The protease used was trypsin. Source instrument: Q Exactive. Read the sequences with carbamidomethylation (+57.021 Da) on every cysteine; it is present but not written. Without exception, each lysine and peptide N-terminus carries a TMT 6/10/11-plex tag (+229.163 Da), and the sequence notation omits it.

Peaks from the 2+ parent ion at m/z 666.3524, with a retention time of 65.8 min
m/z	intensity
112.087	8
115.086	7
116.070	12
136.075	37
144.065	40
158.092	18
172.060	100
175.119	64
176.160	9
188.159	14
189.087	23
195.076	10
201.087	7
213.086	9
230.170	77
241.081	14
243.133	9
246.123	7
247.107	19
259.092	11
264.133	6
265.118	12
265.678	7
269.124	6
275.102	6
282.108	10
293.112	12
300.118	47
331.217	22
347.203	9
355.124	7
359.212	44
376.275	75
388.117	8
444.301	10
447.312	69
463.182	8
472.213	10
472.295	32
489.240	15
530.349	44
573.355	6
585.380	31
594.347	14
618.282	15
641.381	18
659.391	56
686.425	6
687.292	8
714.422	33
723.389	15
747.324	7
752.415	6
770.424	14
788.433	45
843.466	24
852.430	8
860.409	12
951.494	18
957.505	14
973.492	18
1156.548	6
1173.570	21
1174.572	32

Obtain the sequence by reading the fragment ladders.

The precursor's neutral mass is 1330.690 Da, given m/z 666.3524 and charge 2+.

y-ion series, C-terminus onward, starting at 19.018 (water plus a proton):
y1 175.119: +156.101 = R
y? 489.240: +314.121 = maybe Q + W; order not shown
y? 618.282: +129.042 = E
y? 747.324: +129.042 = E
y? 860.409: +113.085 = L/I
y? 973.492: +113.083 = L/I
Whole peptide (MH+) minus the last y ion: 358.21 = E with the terminal +229.16

b ladder as read from the N-terminus, with a proton (1.007) as the base:
b1 359.212: +358.205 = E with the terminal +229.16
b2 472.295: +113.083 = L/I
b3 585.380: +113.085 = L/I
b4 714.422: +129.042 = E
b5 843.466: +129.044 = E
b6 957.505: +114.039 = N
From the last b ion to the whole peptide (MH+, less water): 356.18 = an unread stretch

Between the cleavages of b 957.505 and y 175.119, by the precursor mass: 200.08 = maybe A + E; order not shown

What the steps support is ELLEEN[200.08 Da]R; they leave the rest open. Leu and Ile weigh the same, so both are written L.

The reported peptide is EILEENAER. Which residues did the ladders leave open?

AE accounts for the 200.08 gap (calc. 200.080).
The peptide's calculated mass is 1330.693 Da.

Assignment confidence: 0.99
Matched peaks: 112.087 is Imm-R-NH3 | 158.092 is y1-NH3 | 175.119 is y1 | 230.170 is intact tag | 331.217 is a1 | 359.212 is b1 | 444.301 is a2 | 472.213 is y4-NH3 | 472.295 is b2 | 489.240 is y4 | 585.380 is b3 | 618.282 is y5 | 686.425 is a4 | 714.422 is b4 | 747.324 is y6 | 843.466 is b5 | 860.409 is y7 | 957.505 is b6 | 973.492 is y8